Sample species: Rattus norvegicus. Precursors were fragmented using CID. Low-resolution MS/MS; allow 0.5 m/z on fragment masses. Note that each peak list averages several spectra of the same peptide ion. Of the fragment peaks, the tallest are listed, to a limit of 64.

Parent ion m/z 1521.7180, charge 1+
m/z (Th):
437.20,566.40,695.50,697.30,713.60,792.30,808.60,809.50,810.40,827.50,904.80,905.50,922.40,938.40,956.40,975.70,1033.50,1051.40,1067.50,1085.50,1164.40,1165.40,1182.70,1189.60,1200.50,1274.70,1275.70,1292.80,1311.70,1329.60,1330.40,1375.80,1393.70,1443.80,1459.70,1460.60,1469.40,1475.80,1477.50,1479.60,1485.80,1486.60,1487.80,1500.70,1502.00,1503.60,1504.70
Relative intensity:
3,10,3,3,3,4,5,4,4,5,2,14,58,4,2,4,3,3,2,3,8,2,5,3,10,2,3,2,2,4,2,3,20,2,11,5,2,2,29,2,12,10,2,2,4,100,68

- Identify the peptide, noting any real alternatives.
  AGTQIENIEEDFR (0.99)

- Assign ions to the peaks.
  y4 (566.40), y7-17 (905.50), y7 (922.40), b11 (1200.50), b12-18 (1329.60), b12-18 iso1 (1330.40), y11 (1393.70), prec-18 (1503.60)

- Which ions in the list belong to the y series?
  y4, y7 and y11.